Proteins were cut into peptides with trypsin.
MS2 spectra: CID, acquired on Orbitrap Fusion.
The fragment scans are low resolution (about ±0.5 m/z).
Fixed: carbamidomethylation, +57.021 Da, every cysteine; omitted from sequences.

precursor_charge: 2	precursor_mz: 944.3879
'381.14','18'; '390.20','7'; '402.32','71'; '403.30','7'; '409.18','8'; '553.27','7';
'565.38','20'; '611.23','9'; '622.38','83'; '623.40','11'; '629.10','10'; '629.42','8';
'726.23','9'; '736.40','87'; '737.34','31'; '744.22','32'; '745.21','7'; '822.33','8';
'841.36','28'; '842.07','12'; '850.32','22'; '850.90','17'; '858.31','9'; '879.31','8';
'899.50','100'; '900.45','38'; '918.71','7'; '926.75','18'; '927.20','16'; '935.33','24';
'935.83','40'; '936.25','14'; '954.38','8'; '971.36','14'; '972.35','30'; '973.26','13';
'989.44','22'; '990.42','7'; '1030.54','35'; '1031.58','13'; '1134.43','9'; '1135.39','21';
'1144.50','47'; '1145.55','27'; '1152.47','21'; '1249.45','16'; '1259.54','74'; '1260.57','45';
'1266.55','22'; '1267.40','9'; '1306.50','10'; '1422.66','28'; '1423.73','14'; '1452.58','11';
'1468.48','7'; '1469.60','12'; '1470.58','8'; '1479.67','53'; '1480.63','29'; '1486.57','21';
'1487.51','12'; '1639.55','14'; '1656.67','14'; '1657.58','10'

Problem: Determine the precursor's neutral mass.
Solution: 1886.761 Da, from (m/z − 1.00728) × 2.

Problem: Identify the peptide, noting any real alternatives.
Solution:
- MGGYGYDNMYNGYGLGR 0.99

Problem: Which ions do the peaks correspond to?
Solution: y8 (899.50), y7 (736.40), y6 (622.38), y11 (1259.54), y4 (402.32), y13 (1479.67), y10 (1144.50), y11 M+1 (1260.57), precursor-18^2 (935.83), y8 M+1 (900.45), y9 (1030.54), b7 (744.22), y7 M+1 (737.34), b9-17 (972.35), y13 M+1 (1480.63), b8-17 (841.36), y12 (1422.66), y10 M+1 (1145.55), y15^2 (850.32), b9 (989.44), b11 (1266.55), b10-17 (1135.39), b10 (1152.47), b13 (1486.57), y5 (565.38), a4 (381.14), b11-17 (1249.45), y12 M+1 (1423.73), b15 (1656.67), b9-18 (971.36), b9-17 M+1 (973.26), y9 M+1 (1031.58), b13-17 (1469.60), b13 M+1 (1487.51), y6 M+1 (623.40), b15 M+1 (1657.58), b12-17 (1306.50), b6-18 (611.23), b10-18 (1134.43), b7-18 (726.23), b11 M+1 (1267.40), b8 (858.31), b13-17 M+1 (1470.58), b4 (409.18), y16^2 (879.31), y14^2 (822.33), b6 (629.42), b9 M+1 (990.42), b7 M+1 (745.21), b13-18 (1468.48), y4 M+1 (403.30)